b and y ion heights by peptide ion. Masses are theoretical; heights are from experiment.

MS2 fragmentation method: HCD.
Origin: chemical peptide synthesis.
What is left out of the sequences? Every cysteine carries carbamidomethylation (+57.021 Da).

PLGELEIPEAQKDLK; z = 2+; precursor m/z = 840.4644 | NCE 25
```text
{147.11, 0.03} [y1]
{211.14, 0.10} [b2]
{260.20, 0.15} [y2]
{268.17, 0.05} [b3]
{375.22, 0.05} [y3]
{397.21, 0.24} [b4]
{503.32, 0.03} [y4]
{510.29, 0.14} [b5]
{631.38, 0.03} [y5]
{639.33, 0.36} [b6]
{642.36, 0.01} [y11^2]
{702.41, 0.05} [y6]
{706.89, 0.02} [y12^2]
{710.87, 0.09} [b13^2]
{735.40, 0.22} [y13^2]
{752.42, 0.46} [b7]
{767.41, 0.06} [b14^2]
{791.94, 0.07} [y14^2]
{831.46, 0.24} [y7]
{849.47, 0.01} [b8]
{928.51, 1.00} [y8]
{978.51, 0.02} [b9]
{1041.59, 0.20} [y9]
{1049.55, 0.01} [b10]
{1170.64, 0.20} [y10]
{1177.61, 0.01} [b11]
{1283.72, 0.14} [y11]
{1305.70, 0.02} [b12]
{1412.76, 0.02} [y12]
{1420.73, 0.11} [b13]
{1469.78, 0.10} [y13]
{1533.82, 0.01} [b14]
```

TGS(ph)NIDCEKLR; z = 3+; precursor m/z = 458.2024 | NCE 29
```text
{159.08, 0.44} [b2]
{175.12, 0.46} [y1]
{288.20, 0.39} [y2]
{326.07, 0.05} [b3]
{353.19, 0.57} [y5^2]
{410.70, 0.91} [y6^2]
{416.30, 0.29} [y3]
{467.24, 0.69} [y7^2]
{524.27, 0.31} [y8^2]
{545.34, 0.26} [y4]
{607.77, 0.10} [y9^2]
{705.37, 0.51} [y5]
{820.40, 1.00} [y6]
{933.48, 0.18} [y7]
```

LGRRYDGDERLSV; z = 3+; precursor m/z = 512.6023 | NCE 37
```text
{118.09, 0.14} [y1]
{171.11, 0.04} [b2]
{205.12, 0.13} [y2]
{242.16, 0.11} [b4^2]
{381.21, 1.00} [b6^2]
{467.23, 0.66} [b8^2]
{474.30, 0.08} [y4]
{531.75, 0.11} [b9^2]
{603.35, 0.46} [y5]
{718.37, 0.04} [y6]
{775.39, 0.32} [y7]
{890.42, 0.04} [y8]
```

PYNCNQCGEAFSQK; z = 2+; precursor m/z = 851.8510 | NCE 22
```text
{147.11, 0.14} [y1]
{261.12, 0.34} [b2]
{275.17, 0.16} [y2]
{362.20, 0.81} [y3]
{375.17, 0.34} [b3]
{509.27, 0.50} [y4]
{535.20, 0.21} [b4]
{580.31, 0.52} [y5]
{649.24, 0.20} [b5]
{664.77, 0.07} [y11^2]
{709.35, 0.08} [y6]
{721.79, 1.00} [y12^2]
{766.37, 0.49} [y7]
{777.30, 0.26} [b6]
{803.32, 0.43} [y13^2]
{926.40, 0.64} [y8]
{937.33, 0.12} [b7]
{994.35, 0.04} [b8]
{1054.46, 0.24} [y9]
{1123.39, 0.31} [b9]
{1168.51, 0.41} [y10]
{1194.43, 0.30} [b10]
{1328.54, 0.35} [y11]
{1341.50, 0.31} [b11]
{1428.53, 0.10} [b12]
{1442.58, 0.59} [y12]
{1556.59, 0.13} [b13]
{1605.64, 0.04} [y13]
```

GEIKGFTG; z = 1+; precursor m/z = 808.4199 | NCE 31
```text
{177.09, 0.07} [y2]
{187.07, 0.28} [b2]
{300.16, 0.24} [b3]
{428.25, 0.11} [b4]
{485.27, 0.53} [b5]
{509.27, 1.00} [y5]
{622.36, 0.35} [y6]
{632.34, 0.56} [b6]
{733.39, 0.19} [b7]
```

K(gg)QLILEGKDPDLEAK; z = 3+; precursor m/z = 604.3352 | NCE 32
```text
{147.11, 0.52} [y1]
{218.15, 0.65} [y2]
{371.20, 0.17} [b2]
{460.28, 0.27} [y4]
{484.29, 0.32} [b3]
{486.75, 0.23} [y9^2]
{575.30, 0.16} [y5]
{597.37, 0.28} [b4]
{607.82, 0.25} [y11^2]
{672.36, 1.00} [y6]
{676.36, 0.15} [b11^2]
{720.90, 0.41} [y13^2]
{784.93, 0.12} [y14^2]
{787.38, 0.48} [y7]
{839.50, 0.17} [b6]
{972.50, 0.29} [y9]
{1101.54, 0.20} [y10]
```

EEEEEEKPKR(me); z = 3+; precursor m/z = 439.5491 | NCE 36
```text
{189.13, 0.31} [y1]
{207.64, 0.03} [y3^2]
{259.09, 0.13} [b2]
{271.69, 0.10} [y4^2]
{317.23, 0.08} [y2]
{336.21, 0.11} [y5^2]
{388.14, 0.02} [b3]
{400.73, 0.08} [y6^2]
{414.28, 1.00} [y3]
{465.26, 0.15} [y7^2]
{529.78, 0.10} [y8^2]
{542.38, 0.15} [y4]
{594.30, 0.02} [y9^2]
{671.42, 0.12} [y5]
{800.46, 0.08} [y6]
```